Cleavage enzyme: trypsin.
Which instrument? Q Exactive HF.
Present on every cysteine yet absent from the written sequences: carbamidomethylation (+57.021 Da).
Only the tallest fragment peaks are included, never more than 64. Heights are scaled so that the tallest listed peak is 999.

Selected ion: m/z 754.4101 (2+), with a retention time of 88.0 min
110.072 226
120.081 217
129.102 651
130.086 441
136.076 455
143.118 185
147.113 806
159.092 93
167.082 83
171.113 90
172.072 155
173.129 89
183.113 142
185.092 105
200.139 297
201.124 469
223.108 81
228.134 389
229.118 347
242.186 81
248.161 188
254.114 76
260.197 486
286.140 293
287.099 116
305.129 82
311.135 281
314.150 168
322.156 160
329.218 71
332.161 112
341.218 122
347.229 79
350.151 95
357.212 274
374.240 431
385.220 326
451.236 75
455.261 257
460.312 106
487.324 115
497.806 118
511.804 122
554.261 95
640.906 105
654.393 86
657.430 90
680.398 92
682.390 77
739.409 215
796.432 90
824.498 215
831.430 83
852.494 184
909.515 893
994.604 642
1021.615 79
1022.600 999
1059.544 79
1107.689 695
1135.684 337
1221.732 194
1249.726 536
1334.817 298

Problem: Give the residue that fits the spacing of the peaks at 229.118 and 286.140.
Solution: The spacing comes out at 57.022. That corresponds to glycine (G), residue mass 57.021.

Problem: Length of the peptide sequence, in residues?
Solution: It has 14 residues.

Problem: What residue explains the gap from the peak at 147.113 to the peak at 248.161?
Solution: Taking the difference yields 101.048, in agreement with threonine (T), residue mass 101.048.

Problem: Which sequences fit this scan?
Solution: DLGITNDVGYIVTK
P(correct): 90%

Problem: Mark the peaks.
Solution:
- y1-H2O, 129.102
- y1-NH3, 130.086
- imm. Y, 136.076
- y1, 147.113
- a2, 201.124
- b2, 229.118
- y2, 248.161
- b3, 286.140
- y3-H2O, 329.218
- y3, 347.229
- y4, 460.312
- y6, 680.398

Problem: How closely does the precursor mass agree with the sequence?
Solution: theoretical_mz=754.4038; error=+8.4 ppm.

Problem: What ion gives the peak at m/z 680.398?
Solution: Assignment for m/z 680.398: y6, i.e. the last 6 residues (GYIVTK), charge 1+.